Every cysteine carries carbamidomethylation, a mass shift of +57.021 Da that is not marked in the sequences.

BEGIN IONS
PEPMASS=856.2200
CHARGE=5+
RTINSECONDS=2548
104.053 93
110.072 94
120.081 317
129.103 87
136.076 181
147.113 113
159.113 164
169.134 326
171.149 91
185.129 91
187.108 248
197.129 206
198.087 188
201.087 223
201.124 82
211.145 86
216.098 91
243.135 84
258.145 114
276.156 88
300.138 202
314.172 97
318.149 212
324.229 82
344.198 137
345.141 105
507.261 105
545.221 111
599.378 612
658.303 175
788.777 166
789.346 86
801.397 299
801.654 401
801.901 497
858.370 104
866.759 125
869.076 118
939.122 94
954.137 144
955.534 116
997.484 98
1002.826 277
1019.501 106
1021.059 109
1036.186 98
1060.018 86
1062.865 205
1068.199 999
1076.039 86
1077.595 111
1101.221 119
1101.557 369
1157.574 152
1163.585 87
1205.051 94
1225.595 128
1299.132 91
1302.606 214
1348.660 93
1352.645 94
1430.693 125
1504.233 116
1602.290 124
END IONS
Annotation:
147.113,y1 +K
276.156,y2 +E
599.378,y5 +PLI
1019.501,y17^2
1076.039,y18^2 +L
1157.574,y19^2 +Y
866.759,y21^3 +FH
1430.693,y23^2 +YV
954.137,y23^3
1504.233,y24^2 +F
1036.186,y25^3 +V
1602.290,y26^2 +P
1101.557,y27^3 +V
1163.585,y29^3 +SV
216.098,b3 +GSA
345.141,b4 +E
545.221,b6 +AE
658.303,b7 +L
789.346,b8 +M
129.103,y1-H2O
258.145,y2-H2O
198.087,b3-H2O
858.370,b9-H2O
300.138,MSV-H2O internal
314.172,AEL internal
318.149,MSV internal
324.229,PLI internal
344.198,PVF internal
507.261,PVFY internal
104.053,Imm-M
110.072,Imm-H
120.081,Imm-F
136.076,Imm-Y
Candidates:
* GSAEAELMSVVPVFYVFHYLETGN(deam)HWNIFHSDPLIEK (0.45)
* GSAEAELMSVVPVFYVFHYLETGNHWN(deam)IFHSDPLIEK (0.40)
Localization is not certain.
From protein: Complement C5 (C5, P01031)
Observed mass: 4276.064 Da

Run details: The sample under study is from Homo sapiens. Sample details: material: blood plasma; clinical group: obesity; extract: undepleted plasma digest. Proteins were subjected to digestion with trypsin. The technique used to fragment the peptides was HCD.